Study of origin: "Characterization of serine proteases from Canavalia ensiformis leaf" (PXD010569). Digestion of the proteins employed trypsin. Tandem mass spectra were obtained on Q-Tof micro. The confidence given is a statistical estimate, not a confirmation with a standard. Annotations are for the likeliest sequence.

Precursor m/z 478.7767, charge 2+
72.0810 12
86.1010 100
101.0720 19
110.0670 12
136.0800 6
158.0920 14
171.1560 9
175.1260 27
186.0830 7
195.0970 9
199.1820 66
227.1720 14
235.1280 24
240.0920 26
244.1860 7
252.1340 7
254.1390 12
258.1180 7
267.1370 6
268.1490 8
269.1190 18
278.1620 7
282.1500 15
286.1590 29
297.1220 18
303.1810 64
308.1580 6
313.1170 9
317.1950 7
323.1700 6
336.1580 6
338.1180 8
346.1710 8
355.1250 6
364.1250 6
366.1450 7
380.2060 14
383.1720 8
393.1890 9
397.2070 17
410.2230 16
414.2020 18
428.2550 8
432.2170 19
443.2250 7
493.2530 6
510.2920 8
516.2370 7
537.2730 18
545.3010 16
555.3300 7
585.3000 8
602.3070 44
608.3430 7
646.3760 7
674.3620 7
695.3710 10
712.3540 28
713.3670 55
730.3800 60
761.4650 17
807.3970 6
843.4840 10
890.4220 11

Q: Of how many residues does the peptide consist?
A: The peptide is 8 residues long.

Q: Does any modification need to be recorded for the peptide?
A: No.

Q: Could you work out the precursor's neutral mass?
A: From (m/z − 1.00728) × 2 we get 955.539 Da.

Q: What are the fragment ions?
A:
158.0920  y(1)-NH3
199.1820  a(2)
227.1720  b(2)
303.1810  y(2)
414.2020  y(3)-H2O
432.2170  y(3)
545.3010  y(4)
585.3000  y(5)-NH3
713.3670  y(6)-NH3
730.3800  y(6)
843.4840  y(7)

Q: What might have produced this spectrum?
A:
* LIQGLEQR (confidence 0.90)

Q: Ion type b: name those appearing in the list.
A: b2.

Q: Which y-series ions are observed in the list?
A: y2, y3, y4, y6 and y7.

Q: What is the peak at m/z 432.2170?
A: The annotation at m/z 432.2170 is y(3), which stands for the last 3 residues (EQR), charge 1+.

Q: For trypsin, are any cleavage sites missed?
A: None were missed.